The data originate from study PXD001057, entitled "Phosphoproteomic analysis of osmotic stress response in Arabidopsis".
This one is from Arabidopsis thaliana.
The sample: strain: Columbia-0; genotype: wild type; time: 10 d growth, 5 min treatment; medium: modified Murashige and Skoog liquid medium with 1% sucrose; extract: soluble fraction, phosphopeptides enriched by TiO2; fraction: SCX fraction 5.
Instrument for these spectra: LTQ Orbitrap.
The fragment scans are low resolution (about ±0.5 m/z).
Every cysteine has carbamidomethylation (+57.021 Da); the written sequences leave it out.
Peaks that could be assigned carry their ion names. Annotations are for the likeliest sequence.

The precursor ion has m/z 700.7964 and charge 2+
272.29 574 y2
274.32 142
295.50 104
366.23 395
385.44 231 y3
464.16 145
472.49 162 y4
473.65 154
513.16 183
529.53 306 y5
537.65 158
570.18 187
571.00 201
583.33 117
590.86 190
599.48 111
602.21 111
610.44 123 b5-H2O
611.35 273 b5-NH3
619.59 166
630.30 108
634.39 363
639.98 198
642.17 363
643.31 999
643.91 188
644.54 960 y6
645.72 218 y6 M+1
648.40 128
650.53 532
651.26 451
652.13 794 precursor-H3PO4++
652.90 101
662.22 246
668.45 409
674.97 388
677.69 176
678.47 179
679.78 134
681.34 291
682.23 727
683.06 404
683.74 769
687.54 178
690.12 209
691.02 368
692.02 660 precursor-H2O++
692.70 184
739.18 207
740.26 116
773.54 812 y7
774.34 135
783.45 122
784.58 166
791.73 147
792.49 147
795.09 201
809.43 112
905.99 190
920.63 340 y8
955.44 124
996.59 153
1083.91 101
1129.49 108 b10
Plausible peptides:
- QNS(ph)AFEN(deam)GSLPR	0.99
Modified residues: phosphorylation on S3 and deamidation on N7; Molecular formula: C55H86N17O24P; Theoretical neutral mass: 1399.5769 Da; Share of listed intensity explained: 31%; Bonds covered: 7 of 11; Protein: Golgin candidate 5 (GC5, Q0WVL7); Residues: 791-802; Precursor neutral mass: 1399.578 Da